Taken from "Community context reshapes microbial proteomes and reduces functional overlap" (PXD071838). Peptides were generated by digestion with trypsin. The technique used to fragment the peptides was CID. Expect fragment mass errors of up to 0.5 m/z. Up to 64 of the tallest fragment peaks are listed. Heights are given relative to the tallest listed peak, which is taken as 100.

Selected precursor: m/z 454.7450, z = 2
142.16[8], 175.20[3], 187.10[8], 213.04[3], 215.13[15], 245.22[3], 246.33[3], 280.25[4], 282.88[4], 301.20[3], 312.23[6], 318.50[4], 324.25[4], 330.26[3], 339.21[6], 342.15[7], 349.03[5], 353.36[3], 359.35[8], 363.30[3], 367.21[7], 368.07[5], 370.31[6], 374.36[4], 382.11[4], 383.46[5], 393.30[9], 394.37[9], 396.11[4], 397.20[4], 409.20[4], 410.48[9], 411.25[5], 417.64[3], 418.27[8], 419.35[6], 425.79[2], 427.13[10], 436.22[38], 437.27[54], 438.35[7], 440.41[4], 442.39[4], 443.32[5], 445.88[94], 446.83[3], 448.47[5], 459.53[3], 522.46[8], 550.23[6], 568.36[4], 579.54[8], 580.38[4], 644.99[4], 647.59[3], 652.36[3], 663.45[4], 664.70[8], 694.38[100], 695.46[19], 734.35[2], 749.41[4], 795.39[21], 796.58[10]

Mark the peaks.
175.20: y(1)+ +R
246.33: y(2)+ +A
359.35: y(3)+ +L
579.54: y(5)+ +GY
694.38: y(6)+ +D
795.39: y(7)+ +T
215.13: b(2)+ +IT
330.26: b(3)+ +D
550.23: b(5)+ +GY
663.45: b(6)+ +L
734.35: b(7)+ +A
312.23: b(3)-H2O+
187.10: a(2)+
445.88: parent-H2O++
580.38: y(5)+ isotope
695.46: y(6)+ isotope
796.58: y(7)+ isotope

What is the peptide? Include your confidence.
ITDGYLAR
Conf.: very strong, 99%